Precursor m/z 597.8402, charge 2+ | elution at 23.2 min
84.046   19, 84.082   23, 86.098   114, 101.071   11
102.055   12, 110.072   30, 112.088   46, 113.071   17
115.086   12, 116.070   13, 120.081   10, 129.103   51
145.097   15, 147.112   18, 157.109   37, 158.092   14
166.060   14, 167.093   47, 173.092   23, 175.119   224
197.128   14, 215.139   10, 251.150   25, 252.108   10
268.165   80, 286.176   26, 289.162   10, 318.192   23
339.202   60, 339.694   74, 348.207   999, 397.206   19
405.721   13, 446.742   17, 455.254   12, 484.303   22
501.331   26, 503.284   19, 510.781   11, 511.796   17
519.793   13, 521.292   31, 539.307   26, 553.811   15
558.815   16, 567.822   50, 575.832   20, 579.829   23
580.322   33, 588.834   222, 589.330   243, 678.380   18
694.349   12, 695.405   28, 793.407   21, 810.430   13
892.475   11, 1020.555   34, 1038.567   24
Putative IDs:
1) ATLVDH[Carbamidomethyl]GIRR - 75%
Measured neutral mass: 1193.666 Da
Fragment ions:
84.046   19 unknown, 84.082   23 unknown, 86.098   114 L/I immonium, 101.071   11 unknown
102.055   12 unknown, 110.072   30 H immonium, 112.088   46 R-NH3 immonium, 113.071   17 unknown
115.086   12 unknown, 116.070   13 unknown, 120.081   10 unknown, 129.103   51 unknown
145.097   15 a2, 147.112   18 unknown, 157.109   37 y1-H2O, 158.092   14 y1-NH3
166.060   14 unknown, 167.093   47 unknown, 173.092   23 b2, 175.119   224 y1
197.128   14 internal TL-H2O, 215.139   10 internal TL, 251.150   25 unknown, 252.108   10 internal H[Carbamidomethyl]G
268.165   80 b3-H2O, 286.176   26 b3, 289.162   10 unknown, 318.192   23 unknown
339.202   60 unknown, 339.694   74 y5-NH3^2, 348.207   999 y5^2, 397.206   19 y6-NH3^2
405.721   13 y6^2, 446.742   17 y7-NH3^2, 455.254   12 y7^2, 484.303   22 y4-NH3
501.331   26 y4, 503.284   19 y8-NH3^2, 510.781   11 b9^2, 511.796   17 y8^2
519.793   13 unknown, 521.292   31 internal H[Carbamidomethyl]GIR, 539.307   26 unknown, 553.811   15 y9-NH3^2
558.815   16 unknown, 567.822   50 unknown, 575.832   20 unknown, 579.829   23 unknown
580.322   33 unknown, 588.834   222 prec-H2O^2, 589.330   243 prec-NH3^2, 678.380   18 y5-NH3
694.349   12 b6, 695.405   28 y5, 793.407   21 y6-NH3, 810.430   13 y6
892.475   11 y7-NH3, 1020.555   34 b9, 1038.567   24 unknown

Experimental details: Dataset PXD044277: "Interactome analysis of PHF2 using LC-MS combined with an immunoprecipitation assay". The sample comes from Homo sapiens. Conditions of this sample: strain: HepG2; material: cells; genotype: overexpression of Flag/SBP-tagged PHF2; extract: streptavidin affinity pull-down; treatment: bait: Flag/SBP-PHF2. Digestion protease: trypsin. MS2 spectra: HCD, acquired on Q Exactive.